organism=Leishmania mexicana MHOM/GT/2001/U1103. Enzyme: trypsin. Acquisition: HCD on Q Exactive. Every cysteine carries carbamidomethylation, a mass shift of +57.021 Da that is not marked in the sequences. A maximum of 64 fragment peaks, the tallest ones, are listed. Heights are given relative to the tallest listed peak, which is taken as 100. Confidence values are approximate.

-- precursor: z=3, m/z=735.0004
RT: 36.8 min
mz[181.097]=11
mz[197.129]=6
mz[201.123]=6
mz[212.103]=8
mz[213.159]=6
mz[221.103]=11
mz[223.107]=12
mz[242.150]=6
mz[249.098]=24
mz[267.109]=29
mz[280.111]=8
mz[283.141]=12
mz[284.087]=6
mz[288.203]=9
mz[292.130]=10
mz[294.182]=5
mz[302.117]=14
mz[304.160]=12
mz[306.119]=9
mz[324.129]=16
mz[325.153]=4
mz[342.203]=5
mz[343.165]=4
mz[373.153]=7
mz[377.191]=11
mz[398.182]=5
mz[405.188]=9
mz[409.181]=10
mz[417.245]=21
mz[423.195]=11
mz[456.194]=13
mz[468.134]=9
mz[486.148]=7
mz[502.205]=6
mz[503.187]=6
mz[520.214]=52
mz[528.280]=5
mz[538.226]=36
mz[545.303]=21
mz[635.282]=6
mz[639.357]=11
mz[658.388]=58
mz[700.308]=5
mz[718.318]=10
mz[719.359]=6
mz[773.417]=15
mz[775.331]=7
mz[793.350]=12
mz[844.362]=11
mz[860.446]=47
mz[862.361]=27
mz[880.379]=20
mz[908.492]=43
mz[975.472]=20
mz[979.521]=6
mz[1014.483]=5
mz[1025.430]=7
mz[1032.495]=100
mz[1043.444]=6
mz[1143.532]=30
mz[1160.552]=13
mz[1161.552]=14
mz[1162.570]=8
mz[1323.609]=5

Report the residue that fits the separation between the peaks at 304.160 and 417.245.
The difference is 113.085, which corresponds to leucine or isoleucine (L/I), residue mass 113.084.

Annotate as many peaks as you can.
304.160 [y2 +ER], 417.245 [y3 +L], 545.303 [y4 +Q], 658.388 [y5 +L], 773.417 [y6 +D], 860.446 [y7 +S], 975.472 [y8 +D], 1032.495 [y9 +G], 1160.552 [y10 +Q], 1323.609 [y11 +Y], 267.109 [b2 +EH], 324.129 [b3 +G], 423.195 [b4 +V], 212.103 [b4^2], 538.226 [b5 +D], 635.282 [b6 +P], 793.350 [b8 +TG], 880.379 [b9 +S], 1043.444 [b10 +Y], 528.280 [y4-17], 1014.483 [y9-18], 1143.532 [y10-17], 249.098 [b2-18], 306.119 [b3-18], 405.188 [b4-18], 520.214 [b5-18], 718.318 [b7-18], 775.331 [b8-18], 862.361 [b9-18], 1025.430 [b10-18], 242.150 [int(LQ)], 292.130 [int(YQ)], 409.181 [int(HGVD)], 1161.552 [y10+i]

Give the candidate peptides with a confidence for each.
- EHGVDPTGSYQGDSDLQLER, secure

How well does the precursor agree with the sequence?
The mass error is -1.4 ppm, as the calculated m/z is 735.0014.

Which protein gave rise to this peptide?
Tubulin beta chain (LMXM_32_0794, E9B3R4), residues 77 to 96; the same sequence is also encoded elsewhere (other genes: 1).

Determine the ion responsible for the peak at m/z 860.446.
The signal at m/z 860.446 is annotated y7: the last 7 residues (SDLQLER), charge 1+.